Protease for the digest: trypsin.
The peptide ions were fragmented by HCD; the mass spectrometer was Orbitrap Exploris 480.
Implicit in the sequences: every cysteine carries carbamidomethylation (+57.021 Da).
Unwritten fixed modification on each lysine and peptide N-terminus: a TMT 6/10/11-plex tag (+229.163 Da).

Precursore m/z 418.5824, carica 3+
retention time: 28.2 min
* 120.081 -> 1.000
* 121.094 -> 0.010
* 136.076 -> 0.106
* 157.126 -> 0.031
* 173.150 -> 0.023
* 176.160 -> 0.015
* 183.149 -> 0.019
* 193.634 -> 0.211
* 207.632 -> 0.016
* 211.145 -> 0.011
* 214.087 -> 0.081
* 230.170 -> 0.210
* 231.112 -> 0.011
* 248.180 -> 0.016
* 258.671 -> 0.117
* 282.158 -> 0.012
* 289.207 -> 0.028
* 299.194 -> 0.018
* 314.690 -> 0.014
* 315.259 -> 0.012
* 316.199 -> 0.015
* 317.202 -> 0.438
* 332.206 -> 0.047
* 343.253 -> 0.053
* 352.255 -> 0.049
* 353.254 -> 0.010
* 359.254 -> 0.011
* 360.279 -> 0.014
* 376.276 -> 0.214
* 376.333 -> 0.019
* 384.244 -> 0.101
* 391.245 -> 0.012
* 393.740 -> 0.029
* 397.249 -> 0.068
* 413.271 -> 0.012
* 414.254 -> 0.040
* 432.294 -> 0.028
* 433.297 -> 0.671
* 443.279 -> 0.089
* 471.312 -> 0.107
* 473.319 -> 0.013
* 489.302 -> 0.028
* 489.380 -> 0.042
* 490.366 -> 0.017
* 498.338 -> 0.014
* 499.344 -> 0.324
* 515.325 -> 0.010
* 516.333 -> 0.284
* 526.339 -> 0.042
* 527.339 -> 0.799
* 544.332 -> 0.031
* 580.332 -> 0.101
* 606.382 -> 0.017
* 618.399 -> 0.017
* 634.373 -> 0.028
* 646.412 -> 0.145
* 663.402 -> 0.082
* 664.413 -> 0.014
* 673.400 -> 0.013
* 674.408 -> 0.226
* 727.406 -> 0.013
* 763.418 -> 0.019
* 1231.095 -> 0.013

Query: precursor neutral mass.
1252.725 Da, found by subtracting 1.00728 from the m/z and multiplying the difference by 3.

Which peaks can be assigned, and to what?
ion	m/z
y1	376.276
y2	433.297
y3	580.332
y4	727.406
b1	317.202
b2	414.254
b3	527.339
b4	674.408
y3-CH4SO	516.333
y3-NH3(2+)	282.158
y4-CH4SO	663.402
a1	289.207
a3	499.344
a4	646.412
precursor-CH4SO(3+)	397.249
PL-CO internal	183.149
PL internal	211.145
imm(F)	120.081
intact tag	230.170

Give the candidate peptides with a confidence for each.
SPLFM[+15.9949]GK, 99%

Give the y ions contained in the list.
y1, y2, y3 and y4.

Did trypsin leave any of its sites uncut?
Zero.

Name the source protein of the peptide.
Alpha-1-antitrypsin (SERPINA1, P01009), residues 405 to 411.

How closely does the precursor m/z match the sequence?
The m/z calculates to 418.5825, so the error is -0.1 ppm.